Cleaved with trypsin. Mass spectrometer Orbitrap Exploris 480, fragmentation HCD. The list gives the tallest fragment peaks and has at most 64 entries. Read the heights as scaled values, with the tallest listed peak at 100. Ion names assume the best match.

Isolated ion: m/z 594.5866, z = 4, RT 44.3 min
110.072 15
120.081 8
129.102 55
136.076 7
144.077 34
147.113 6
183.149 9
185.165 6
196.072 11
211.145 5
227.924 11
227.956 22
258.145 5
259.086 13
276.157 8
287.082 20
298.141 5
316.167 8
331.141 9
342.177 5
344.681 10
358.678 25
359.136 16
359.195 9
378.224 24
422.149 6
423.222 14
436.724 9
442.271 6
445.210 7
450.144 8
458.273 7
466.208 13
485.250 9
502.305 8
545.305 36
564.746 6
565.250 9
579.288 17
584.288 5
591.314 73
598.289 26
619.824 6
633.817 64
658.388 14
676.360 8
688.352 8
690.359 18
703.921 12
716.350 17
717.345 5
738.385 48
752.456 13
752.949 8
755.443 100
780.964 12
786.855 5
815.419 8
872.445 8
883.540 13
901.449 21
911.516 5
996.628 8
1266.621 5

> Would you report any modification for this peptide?
Yes. The peptide carries the following: acetylation on the N-terminus.

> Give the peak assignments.
| m/z | ion |
|---|---|
| 458.273 | y4 |
| 545.305 | y5 |
| 658.388 | y6 |
| 755.443 | y7 |
| 378.224 | y7(2+) |
| 883.540 | y8 |
| 442.271 | y8(2+) |
| 996.628 | y9 |
| 703.921 | y13(2+) |
| 752.456 | y14(2+) |
| 780.964 | y15(2+) |
| 466.208 | b4 |
| 579.288 | b5 |
| 716.350 | b6 |
| 358.678 | b6(2+) |
| 815.419 | b7 |
| 872.445 | b8 |
| 436.724 | b8(2+) |
| 485.250 | b9(2+) |
| 598.289 | b11(2+) |
| 1266.621 | b12 |
| 633.817 | b12(2+) |
| 690.359 | b13(2+) |
| 342.177 | y3-NH3 |
| 738.385 | b14-NH3(2+) |
| 688.352 | a6 |
| 183.149 | int PL-CO |
| 211.145 | int PL |
| 298.141 | int PEA |
| 110.072 | imm H |

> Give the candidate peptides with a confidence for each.
[Acetyl]-ASHQLHVGPPEALLKPLSVPSR
Reliability: almost certain, 99%

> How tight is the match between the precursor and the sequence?
Compared with the calculated m/z (594.5853), the error amounts to +2.2 ppm.